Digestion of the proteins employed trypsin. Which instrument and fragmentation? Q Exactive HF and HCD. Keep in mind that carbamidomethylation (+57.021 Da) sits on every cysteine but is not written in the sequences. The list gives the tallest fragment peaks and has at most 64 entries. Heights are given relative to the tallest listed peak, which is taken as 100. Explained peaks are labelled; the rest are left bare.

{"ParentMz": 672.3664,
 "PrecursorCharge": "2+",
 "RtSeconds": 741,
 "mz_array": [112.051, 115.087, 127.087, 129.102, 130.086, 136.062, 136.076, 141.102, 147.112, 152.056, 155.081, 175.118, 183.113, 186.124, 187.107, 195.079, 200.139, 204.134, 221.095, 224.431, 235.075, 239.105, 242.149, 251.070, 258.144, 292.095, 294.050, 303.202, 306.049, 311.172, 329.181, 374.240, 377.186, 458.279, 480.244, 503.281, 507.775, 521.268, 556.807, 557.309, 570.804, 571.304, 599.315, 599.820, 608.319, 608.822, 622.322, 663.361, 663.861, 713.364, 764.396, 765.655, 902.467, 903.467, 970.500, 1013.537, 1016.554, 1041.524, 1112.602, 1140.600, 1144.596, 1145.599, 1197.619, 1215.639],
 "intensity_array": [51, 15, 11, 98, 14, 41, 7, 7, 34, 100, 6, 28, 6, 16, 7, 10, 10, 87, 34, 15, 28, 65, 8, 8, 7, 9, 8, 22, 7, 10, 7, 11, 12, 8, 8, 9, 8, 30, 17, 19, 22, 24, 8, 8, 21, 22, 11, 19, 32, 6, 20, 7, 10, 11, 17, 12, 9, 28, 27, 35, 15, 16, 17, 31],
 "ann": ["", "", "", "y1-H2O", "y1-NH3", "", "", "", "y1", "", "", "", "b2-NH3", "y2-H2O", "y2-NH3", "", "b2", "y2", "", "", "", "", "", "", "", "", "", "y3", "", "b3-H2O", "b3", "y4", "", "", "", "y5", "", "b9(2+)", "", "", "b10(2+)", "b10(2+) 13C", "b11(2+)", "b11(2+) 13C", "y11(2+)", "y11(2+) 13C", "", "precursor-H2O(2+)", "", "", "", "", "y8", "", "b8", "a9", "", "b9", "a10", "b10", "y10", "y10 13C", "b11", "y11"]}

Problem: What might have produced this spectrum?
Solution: KAELQRDEAVGK (99%)

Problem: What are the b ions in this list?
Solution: b2, b3, b8, b9, b10 and b11.

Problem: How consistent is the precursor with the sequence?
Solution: Against the calculated m/z of 672.3675, the error is -1.7 ppm.

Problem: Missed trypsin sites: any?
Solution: 2, C-terminal to K1 and R6.

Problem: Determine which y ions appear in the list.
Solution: y1, y2, y3, y4, y5, y8, y10 and y11.